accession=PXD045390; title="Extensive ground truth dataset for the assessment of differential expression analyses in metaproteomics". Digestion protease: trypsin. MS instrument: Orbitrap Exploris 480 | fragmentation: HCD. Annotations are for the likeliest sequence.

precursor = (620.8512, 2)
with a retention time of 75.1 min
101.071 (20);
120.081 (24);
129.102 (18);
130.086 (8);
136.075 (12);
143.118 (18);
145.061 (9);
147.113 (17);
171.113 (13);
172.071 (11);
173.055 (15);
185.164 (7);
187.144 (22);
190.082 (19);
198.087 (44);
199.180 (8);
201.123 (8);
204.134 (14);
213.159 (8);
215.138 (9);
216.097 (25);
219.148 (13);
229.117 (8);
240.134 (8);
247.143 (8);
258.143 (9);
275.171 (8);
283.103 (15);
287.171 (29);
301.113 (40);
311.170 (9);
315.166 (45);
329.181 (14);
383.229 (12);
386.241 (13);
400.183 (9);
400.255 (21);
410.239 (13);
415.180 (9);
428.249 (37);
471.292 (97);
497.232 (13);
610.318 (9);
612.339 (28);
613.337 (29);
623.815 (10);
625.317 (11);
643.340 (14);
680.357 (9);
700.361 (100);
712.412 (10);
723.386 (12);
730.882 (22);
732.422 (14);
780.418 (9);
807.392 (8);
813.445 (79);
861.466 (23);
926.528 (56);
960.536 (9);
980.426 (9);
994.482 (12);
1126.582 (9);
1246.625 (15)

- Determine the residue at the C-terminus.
  Lysine, symbol K.

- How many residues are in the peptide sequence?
  Residue count: 14.

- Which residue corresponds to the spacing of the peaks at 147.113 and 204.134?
  Gap of 57.021 observed, consistent with residue mass 57.021 for glycine (G).

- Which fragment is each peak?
  - 147.11: y1+
- 204.13: y2+
- 471.29: y5+
- 643.34: y7+
- 700.36: y8+
- 813.45: y9+
- 926.53: y10+
- 145.06: b2+
- 216.10: b3+
- 315.17: b4+
- 428.25: b5+
- 129.10: y1-H2O+
- 130.09: y1-NH3+
- 198.09: b3-H2O+
- 410.24: b5-H2O+
- 287.17: a4+
- 400.26: a5+
- 612.34: precursor-NH3++
- 143.12: int. AV-CO
- 171.11: int. AV
- 173.06: int. GD
- 185.16: int. VL-CO
- 213.16: int. VL
- 240.13: int. SAV-H2O
- 258.14: int. SAV

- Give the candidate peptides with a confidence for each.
  GSAVLIGGDPGIGK (99%)

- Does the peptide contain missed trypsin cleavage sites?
  None present.